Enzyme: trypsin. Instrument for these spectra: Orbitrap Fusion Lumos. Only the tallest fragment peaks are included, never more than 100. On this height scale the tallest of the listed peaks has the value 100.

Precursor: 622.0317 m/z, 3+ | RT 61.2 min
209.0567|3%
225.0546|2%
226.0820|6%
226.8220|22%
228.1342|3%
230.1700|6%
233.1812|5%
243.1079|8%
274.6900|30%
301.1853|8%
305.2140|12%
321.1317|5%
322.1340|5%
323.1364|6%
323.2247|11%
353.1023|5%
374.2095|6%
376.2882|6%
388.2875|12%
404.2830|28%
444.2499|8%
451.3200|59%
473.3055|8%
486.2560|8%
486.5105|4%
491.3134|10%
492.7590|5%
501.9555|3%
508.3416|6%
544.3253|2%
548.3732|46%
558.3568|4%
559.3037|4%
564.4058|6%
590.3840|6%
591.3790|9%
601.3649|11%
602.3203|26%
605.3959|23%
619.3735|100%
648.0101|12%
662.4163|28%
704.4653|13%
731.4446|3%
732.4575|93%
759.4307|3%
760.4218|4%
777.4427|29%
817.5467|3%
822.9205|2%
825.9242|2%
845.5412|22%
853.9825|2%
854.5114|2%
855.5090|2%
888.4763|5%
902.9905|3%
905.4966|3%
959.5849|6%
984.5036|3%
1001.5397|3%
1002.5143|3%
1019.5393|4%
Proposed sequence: (tmtpro)-VSQLINQN(deam)GGPK(tmtpro), confident, 99%
Mods: a TMTpro tag on the N-terminus, deamidation on N8 and a TMTpro tag on K12
Chemical formula: C69[13C]14H140N18[15N]4O25
Theoretical neutral mass: 1863.0711 Da
Precursor mass error: +1.2 ppm
Backbone bonds with an ion: 11 of 11
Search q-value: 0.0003
Protein match: D-alanyl-D-alanine carboxypeptidase (Bd3459, Q6MHT0)
Location: 406-417
Taxon: Bdellovibrio bacteriovorus
Neutral mass: 1863.073 Da
Residues the ladder does not order: none
Marked peaks:
228.1342  internal-IN
243.1079  internal-NQ
274.6900  y2^2+
305.2140  whole tag
376.2882  a1
404.2830  b1
451.3200  y1
473.3055  b2-H2O
491.3134  b2
548.3732  y2
591.3790  a3
601.3649  b3-H2O
605.3959  y3
619.3735  b3
662.4163  y4
704.4653  a4
732.4575  b4
760.4218  y5-NH3
777.4427  y5
817.5467  a5
845.5412  b5
888.4763  y6-NH3
905.4966  y6
959.5849  b6
1002.5143  y7-NH3
1019.5393  y7